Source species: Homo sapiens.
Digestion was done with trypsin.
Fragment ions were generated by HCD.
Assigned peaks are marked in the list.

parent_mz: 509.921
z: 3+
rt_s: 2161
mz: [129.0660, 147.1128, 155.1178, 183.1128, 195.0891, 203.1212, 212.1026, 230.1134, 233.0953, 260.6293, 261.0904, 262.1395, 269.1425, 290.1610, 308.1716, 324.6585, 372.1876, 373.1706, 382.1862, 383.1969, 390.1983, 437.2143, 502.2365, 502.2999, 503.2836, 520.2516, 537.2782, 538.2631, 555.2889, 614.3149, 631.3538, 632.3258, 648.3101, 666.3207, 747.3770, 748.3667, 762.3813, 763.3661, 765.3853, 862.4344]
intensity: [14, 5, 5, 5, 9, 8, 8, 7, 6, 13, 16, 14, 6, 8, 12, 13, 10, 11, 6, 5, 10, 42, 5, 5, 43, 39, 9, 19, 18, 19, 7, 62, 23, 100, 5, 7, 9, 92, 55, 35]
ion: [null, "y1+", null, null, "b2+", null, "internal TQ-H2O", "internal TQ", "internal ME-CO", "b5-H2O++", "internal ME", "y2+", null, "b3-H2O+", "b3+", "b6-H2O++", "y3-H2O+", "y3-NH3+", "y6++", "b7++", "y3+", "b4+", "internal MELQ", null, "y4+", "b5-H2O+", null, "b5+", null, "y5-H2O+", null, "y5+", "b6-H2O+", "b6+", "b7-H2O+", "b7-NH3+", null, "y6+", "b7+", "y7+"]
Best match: HGLETQVMELQN[+0.9840]K 0.98
Mods: deamidation on N12; Formula: C64H106N18O23S; Calculated mass: 1526.7399 Da; Bond coverage: 11 of 12; Protein match: Cingulin (CGN, Q9P2M7); Order not fixed by the main ion series: H1-G2